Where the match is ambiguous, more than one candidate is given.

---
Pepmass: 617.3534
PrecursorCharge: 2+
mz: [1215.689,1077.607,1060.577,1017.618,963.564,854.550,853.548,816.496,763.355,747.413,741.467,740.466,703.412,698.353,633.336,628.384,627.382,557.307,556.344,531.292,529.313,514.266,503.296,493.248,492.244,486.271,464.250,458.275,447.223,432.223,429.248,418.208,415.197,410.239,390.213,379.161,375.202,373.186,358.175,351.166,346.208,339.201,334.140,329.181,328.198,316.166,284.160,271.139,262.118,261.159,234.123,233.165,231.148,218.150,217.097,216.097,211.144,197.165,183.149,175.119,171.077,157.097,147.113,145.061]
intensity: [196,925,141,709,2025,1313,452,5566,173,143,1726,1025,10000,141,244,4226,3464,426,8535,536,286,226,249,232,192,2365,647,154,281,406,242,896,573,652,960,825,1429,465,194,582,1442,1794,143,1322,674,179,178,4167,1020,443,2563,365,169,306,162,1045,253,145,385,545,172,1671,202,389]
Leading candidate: GVNFLFPIQAK
Est. probability: 0.99
Modifications: none
Molecular formula: C60H92N14O14
Mass error: +0.4 ppm
Explained intensity: 69%
Bonds covered: 8 of 10
Source protein: Nucleolar RNA helicase 2 (Ddx21, Q9JIK5)
Position in protein: 277-287
Organism: Mus musculus
Order taken from the database: G1-V2, P7-I8
Marked peaks: 147.113 y1; 157.097 b2; 183.149 PI-CO internal; 211.144 PI internal; 218.150 y2; 233.165 FL-CO internal; 234.123 NF-CO internal; 261.159 FL internal; 262.118 NF internal; 271.139 b3; 328.198 y3-H2O; 329.181 y3-NH3; 339.201 PIQ internal; 346.208 y3; 375.202 NFL internal; 390.213 a4; 410.239 PIQA internal; 418.208 b4; 486.271 FPIQ internal; 503.296 a5; 514.266 b5-NH3; 531.292 b5; 556.344 y5; 703.412 y6; 816.496 y7; 963.564 y8; 1060.577 y9-NH3; 1077.607 y9

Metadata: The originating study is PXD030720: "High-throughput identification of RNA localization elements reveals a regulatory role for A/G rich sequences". The sample was sourced from Mus musculus. Experimental condition: material: RNA pull-down eluate from differentiated neuronal cell lysate; extract: desthiobiotinylated RNA affinity purification. The digest was prepared with trypsin. Measurements were performed with Q Exactive HF as the instrument. These are deconvoluted peaks, so an ion of higher charge, the precursor included, can appear at its 1+ m/z.